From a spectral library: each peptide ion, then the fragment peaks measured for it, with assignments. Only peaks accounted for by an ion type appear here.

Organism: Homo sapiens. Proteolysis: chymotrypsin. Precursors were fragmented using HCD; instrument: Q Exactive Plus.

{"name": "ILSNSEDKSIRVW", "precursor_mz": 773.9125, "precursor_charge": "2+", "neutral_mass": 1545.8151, "peakList": [[102.055,4.4,"immonium E"],[159.091,5.0,"immonium W"],[199.180,73.1,"a2"],[201.124,9.6,"LS internal"],[202.082,10.8,"SN internal"],[205.098,9.1,"y1"],[227.175,39.5,"b2"],[244.129,6.0,"DK internal"],[289.114,5.0,"SNS internal"],[314.208,6.0,"b3"],[460.267,16.0,"y3"],[515.279,4.2,"b5"],[560.291,17.6,"y9(2+)"],[573.350,10.2,"y4"],[608.795,4.0,"y10-NH3(2+)"],[617.313,21.8,"y10(2+)"],[622.341,20.0,"b11(2+)"],[651.826,18.0,"y11-H2O(2+)"],[660.384,33.5,"y5"],[660.830,100.0,"y11(2+)"],[671.870,9.7,"b12(2+)"],[708.366,10.9,"y12-H2O(2+)"],[717.371,45.5,"y12(2+)"],[759.357,6.4,"b7"],[764.908,28.0,"precursor-H2O(2+)"],[765.401,34.3,"precursor-NH3(2+)"],[788.475,29.6,"y6"],[903.499,27.2,"y7"],[974.464,6.0,"b9"],[1032.538,21.6,"y8"],[1119.574,26.4,"y9"],[1233.635,14.8,"y10"],[1303.627,15.9,"y11-NH3"],[1320.651,62.0,"y11"],[1433.711,5.6,"y12"]]}
Assignment confidence: very strong, 99%

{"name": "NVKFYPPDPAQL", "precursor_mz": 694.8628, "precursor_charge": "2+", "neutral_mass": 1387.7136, "peakList": [[101.071,31.9,"immonium Q"],[120.081,32.1,"immonium F"],[132.102,11.5,"y1"],[136.075,36.7,"immonium Y"],[186.124,43.2,"a2"],[214.118,16.3,"b2"],[242.149,43.8,"y2-H2O"],[243.133,43.2,"y2-NH3"],[260.159,21.5,"y2"],[297.156,37.0,"PAQ internal"],[310.139,28.4,"PPD internal"],[324.201,4.8,"b3-H2O"],[342.213,7.1,"b3"],[375.204,5.1,"b6(2+)"],[411.225,11.8,"y4-NH3"],[428.250,30.2,"y4"],[439.230,10.8,"KFY internal"],[471.271,14.7,"b4-H2O"],[478.229,18.2,"PPDPA internal"],[489.280,33.5,"b4"],[509.236,4.8,"PDPAQ internal"],[606.287,20.4,"PPDPAQ internal"],[635.323,6.6,"b5-NH3"],[640.327,11.1,"y6"],[652.344,58.5,"b5"],[720.359,9.2,"y7-NH3"],[737.381,100.0,"y7"],[961.474,25.4,"b8"],[1129.560,11.6,"b10"]]}
Assignment confidence: very strong, 99%

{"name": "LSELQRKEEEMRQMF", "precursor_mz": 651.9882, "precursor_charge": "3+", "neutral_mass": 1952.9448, "peakList": [[101.071,3.9,"immonium Q"],[102.055,8.0,"immonium E"],[104.053,6.5,"immonium M"],[120.081,18.4,"immonium F"],[166.086,14.5,"y1"],[173.128,24.4,"a2"],[183.113,8.7,"b2-H2O"],[189.086,3.0,"SE-CO internal"],[201.123,20.6,"b2"],[217.082,5.1,"SE internal"],[312.154,11.3,"b3-H2O"],[330.165,6.5,"b3"],[492.776,6.4,"b8(2+)"],[542.267,3.7,"y12(3+)"],[557.295,3.4,"b9(2+)"],[585.283,7.4,"y13(3+)"],[614.293,28.7,"y14(3+)"],[645.983,5.7,"precursor-H2O(3+)"],[646.317,9.4,"precursor-NH3(3+)"],[692.326,7.6,"y10(2+)"],[712.325,11.9,"y5"],[747.349,3.8,"y11-H2O(2+)"],[747.846,4.0,"y11-NH3(2+)"],[756.356,18.6,"y11(2+)"],[765.385,2.8,"b12(2+)"],[804.388,5.0,"y12-NH3(2+)"],[812.899,30.7,"y12(2+)"],[820.900,2.7,"b13-NH3(2+)"],[829.412,3.2,"b13(2+)"],[841.375,9.4,"y6"],[868.909,7.7,"y13-NH3(2+)"],[877.420,51.9,"y13(2+)"],[894.936,4.5,"b14(2+)"],[911.933,7.1,"y14-H2O(2+)"],[912.426,12.4,"y14-NH3(2+)"],[920.936,100.0,"y14(2+)"],[970.411,9.3,"y7"],[1099.444,5.7,"y8"]]}
Assignment confidence: very strong, 99%

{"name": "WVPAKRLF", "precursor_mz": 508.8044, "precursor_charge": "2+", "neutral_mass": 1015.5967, "peakList": [[120.081,4.7,"immonium F"],[141.102,4.5,"PA-CO internal"],[159.091,5.8,"immonium W"],[166.085,1.3,"y1"],[169.097,2.7,"PA internal"],[258.159,58.2,"a2"],[286.154,10.2,"b2"],[297.192,1.3,"PAK internal"],[317.703,1.0,"y5(2+)"],[357.719,1.3,"y6-NH3(2+)"],[366.231,70.3,"y6(2+)"],[415.762,3.0,"y7(2+)"],[435.263,1.4,"y3"],[453.292,3.1,"PAKR internal"],[563.366,7.4,"y4"],[566.372,2.7,"PAKRL internal"],[634.402,12.6,"y5"],[714.419,2.3,"y6-NH3"],[731.454,100.0,"y6"]]}
Assignment confidence: very strong, 99%

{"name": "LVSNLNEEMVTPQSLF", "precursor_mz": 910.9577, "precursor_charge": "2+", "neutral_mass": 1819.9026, "peakList": [[101.071,12.7,"immonium Q"],[104.053,5.8,"immonium M"],[120.081,14.1,"immonium F"],[166.086,16.3,"y1"],[185.165,16.5,"a2"],[213.159,13.6,"b2"],[279.170,17.1,"y2"],[295.139,100.0,"PQS-H2O internal"],[313.150,50.0,"PQS internal"],[315.165,6.6,"SNL internal"],[327.165,7.4,"TPQ internal"],[373.135,7.6,"NEE internal"],[414.239,4.9,"b4"],[426.235,24.6,"VTPQ internal"],[476.251,4.3,"y4-H2O"],[504.174,5.0,"NEEM internal"],[591.313,68.5,"y5"],[624.341,4.4,"b6-NH3"],[641.365,6.0,"b6"],[692.361,35.4,"y6"],[753.381,5.8,"b7-NH3"],[770.404,7.2,"b7"],[882.422,9.5,"b8-NH3"],[899.443,12.3,"b8"],[1013.459,10.2,"b9-NH3"],[1030.486,13.7,"b9"],[1112.532,8.2,"b10-NH3"],[1129.554,9.7,"b10"],[1212.592,7.4,"b11-H2O"],[1213.587,10.9,"b11-H2O isotope"],[1230.604,11.2,"b11"]]}
Assignment confidence: very strong, 99%